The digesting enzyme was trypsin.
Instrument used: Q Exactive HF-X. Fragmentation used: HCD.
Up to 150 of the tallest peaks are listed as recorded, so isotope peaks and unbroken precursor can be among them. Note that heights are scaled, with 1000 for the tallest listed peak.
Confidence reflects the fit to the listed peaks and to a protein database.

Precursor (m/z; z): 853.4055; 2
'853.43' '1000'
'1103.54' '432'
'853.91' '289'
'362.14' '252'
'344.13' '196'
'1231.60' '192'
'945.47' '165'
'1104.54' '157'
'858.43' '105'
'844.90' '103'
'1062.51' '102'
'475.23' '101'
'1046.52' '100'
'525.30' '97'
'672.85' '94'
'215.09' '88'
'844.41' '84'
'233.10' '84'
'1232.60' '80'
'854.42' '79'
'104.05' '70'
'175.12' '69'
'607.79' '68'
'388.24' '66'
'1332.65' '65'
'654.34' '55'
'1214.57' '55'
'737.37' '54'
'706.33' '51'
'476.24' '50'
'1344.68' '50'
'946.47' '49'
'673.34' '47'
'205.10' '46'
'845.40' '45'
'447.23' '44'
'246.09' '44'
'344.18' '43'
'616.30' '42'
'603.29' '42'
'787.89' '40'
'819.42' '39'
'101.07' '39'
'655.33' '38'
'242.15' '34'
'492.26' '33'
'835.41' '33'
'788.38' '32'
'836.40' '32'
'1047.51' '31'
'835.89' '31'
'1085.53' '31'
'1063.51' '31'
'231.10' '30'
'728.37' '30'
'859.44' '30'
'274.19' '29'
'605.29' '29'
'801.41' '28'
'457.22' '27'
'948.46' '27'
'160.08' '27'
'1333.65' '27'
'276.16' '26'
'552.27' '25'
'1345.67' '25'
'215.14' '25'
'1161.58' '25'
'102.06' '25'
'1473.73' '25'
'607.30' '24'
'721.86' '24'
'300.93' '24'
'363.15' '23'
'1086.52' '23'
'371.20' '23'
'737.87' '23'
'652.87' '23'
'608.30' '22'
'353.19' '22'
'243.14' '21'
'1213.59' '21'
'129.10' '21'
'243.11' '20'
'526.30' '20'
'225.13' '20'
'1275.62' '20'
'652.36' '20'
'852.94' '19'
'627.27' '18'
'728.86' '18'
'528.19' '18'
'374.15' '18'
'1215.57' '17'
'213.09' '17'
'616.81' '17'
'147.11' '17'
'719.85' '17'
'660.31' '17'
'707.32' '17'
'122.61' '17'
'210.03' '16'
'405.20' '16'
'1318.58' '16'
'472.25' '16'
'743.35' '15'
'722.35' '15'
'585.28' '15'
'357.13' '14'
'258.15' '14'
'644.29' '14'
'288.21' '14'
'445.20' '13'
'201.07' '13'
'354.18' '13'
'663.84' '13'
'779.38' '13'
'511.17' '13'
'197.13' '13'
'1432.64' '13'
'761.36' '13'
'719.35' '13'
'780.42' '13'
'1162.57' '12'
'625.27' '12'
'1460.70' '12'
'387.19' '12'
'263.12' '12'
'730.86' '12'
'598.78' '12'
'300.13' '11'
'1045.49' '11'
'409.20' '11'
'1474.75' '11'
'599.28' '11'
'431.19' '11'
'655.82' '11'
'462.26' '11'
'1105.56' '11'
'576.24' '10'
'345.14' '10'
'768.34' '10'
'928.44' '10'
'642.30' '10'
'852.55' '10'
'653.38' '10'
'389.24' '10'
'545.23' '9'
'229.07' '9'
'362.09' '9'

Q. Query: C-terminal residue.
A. Arginine, written R.

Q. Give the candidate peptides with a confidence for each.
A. MTELQGTSGFEHNVR (high, 90%)

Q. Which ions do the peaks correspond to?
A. [(1103.54, "y10"), (362.14, "b3"), (344.13, "b3-H2O"), (1231.60, "y11"), (945.47, "y8"), (1104.54, "y10 M+1"), (858.43, "y7"), (844.90, "p-NH3++"), (475.23, "b4"), (1046.52, "y9"), (525.30, "y4"), (672.85, "y12++"), (215.09, "b2-H2O"), (844.41, "p-H2O++"), (233.10, "b2"), (1232.60, "y11 M+1"), (104.05, "imm M"), (175.12, "y1"), (607.79, "y11-NH3++"), (388.24, "y3"), (654.34, "y5"), (1214.57, "y11-NH3"), (737.37, "y13++"), (1344.68, "y12"), (946.47, "y8 M+1"), (673.34, "y12++ M+1"), (205.10, "a2"), (845.40, "p-NH3++ M+1"), (447.23, "a4"), (344.18, "internal TEL"), (616.30, "y11++"), (603.29, "b5"), (787.89, "y14++"), (101.07, "imm Q"), (242.15, "internal LQ"), (1085.53, "y10-H2O"), (231.10, "internal TE"), (728.37, "y13-H2O++"), (859.44, "y7 M+1"), (274.19, "y2"), (801.41, "y6"), (457.22, "b4-H2O"), (552.27, "y10++"), (215.14, "internal EL-CO"), (102.06, "imm E"), (1473.73, "y13"), (607.30, "y11-H2O++"), (363.15, "b3 M+1"), (371.20, "internal ELQ"), (737.87, "y13++ M+1"), (608.30, "y11-NH3++ M+1"), (353.19, "internal ELQ-H2O"), (243.14, "internal EL"), (1213.59, "y11-H2O"), (526.30, "y4 M+1"), (225.13, "internal EL-H2O"), (1215.57, "y11-NH3 M+1"), (213.09, "internal TE-H2O"), (616.81, "y11++ M+1"), (660.31, "b6"), (1318.58, "b12"), (472.25, "internal TELQ"), (743.35, "b7-H2O"), (585.28, "b5-H2O"), (663.84, "y12-H2O++"), (779.38, "y14-NH3++"), (1432.64, "b13"), (761.36, "b7"), (345.14, "b3-H2O M+1"), (928.44, "y8-NH3"), (642.30, "b6-H2O"), (389.24, "y3 M+1")]

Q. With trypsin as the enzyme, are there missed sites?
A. No, none.

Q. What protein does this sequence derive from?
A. Glutamyl aminopeptidase (pepA, A0AAW8R9U3, Carnobacterium divergens), residues 12 to 26.

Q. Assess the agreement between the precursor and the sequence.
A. Calculation gives m/z 853.4018, hence an error of +4.4 ppm.

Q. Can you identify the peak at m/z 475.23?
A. m/z 475.23 corresponds to b4, i.e. the first 4 residues (MTEL), charge 1+.